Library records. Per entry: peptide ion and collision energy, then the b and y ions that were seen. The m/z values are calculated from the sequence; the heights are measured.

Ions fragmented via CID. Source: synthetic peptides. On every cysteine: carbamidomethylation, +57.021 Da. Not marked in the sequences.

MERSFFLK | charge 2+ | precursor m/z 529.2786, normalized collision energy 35
260.197/11 y2
261.090/3 b2
399.237/23 y6^2+
407.265/6 y3
417.191/4 b3
456.226/2 b7^2+
463.758/3 y7^2+
504.223/3 b4
554.334/2 y4
641.366/6 y5
651.292/11 b5
797.467/4 y6
798.360/60 b6
911.444/100 b7
926.509/1 y7

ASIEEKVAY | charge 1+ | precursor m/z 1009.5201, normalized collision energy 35
401.203/2 b4
480.282/4 y4
530.246/12 b5
609.324/5 y5
658.341/19 b6
738.367/2 y6
757.409/100 b7
828.446/84 b8

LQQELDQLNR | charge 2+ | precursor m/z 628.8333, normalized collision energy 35
242.150/30 b2
289.162/19 y2
370.208/10 b3
379.711/1 y6^2+
402.246/23 y3
444.233/2 y7^2+
499.251/37 b4
508.262/24 y8^2+
530.305/33 y4
572.291/17 y9^2+
612.335/36 b5
645.331/48 y5
727.362/17 b6
758.416/33 y6
855.421/9 b7
887.458/42 y7
968.505/15 b8
1015.517/100 y8
1082.548/11 b9

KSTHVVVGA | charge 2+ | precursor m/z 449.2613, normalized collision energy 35
147.076/6 y2
246.145/18 y3
277.158/2 b5^2+
326.692/23 b6^2+
341.698/4 y7^2+
345.213/8 y4
376.227/100 b7^2+
385.214/4 y8^2+
404.737/49 b8^2+
444.282/7 y5
553.309/18 b5
581.341/4 y6
652.378/43 b6
682.388/2 y7
751.446/25 b7
769.420/6 y8
808.468/2 b8

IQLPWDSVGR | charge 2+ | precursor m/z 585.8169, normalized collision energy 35
232.140/2 y2
242.150/39 b2
355.234/33 b3
408.704/3 y7^2+
418.241/4 y4
465.246/18 y8^2+
529.275/4 y9^2+
533.268/2 y5
638.366/1 b5
719.347/2 y6
753.393/2 b6
816.400/100 y7
929.484/50 y8
939.493/2 b8

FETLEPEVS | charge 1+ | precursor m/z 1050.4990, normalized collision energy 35
431.214/43 y4
560.256/5 y5
620.293/19 b5
673.340/2 y6
717.345/2 b6
774.388/5 y7
846.388/11 b7
903.431/5 y8
945.456/100 b8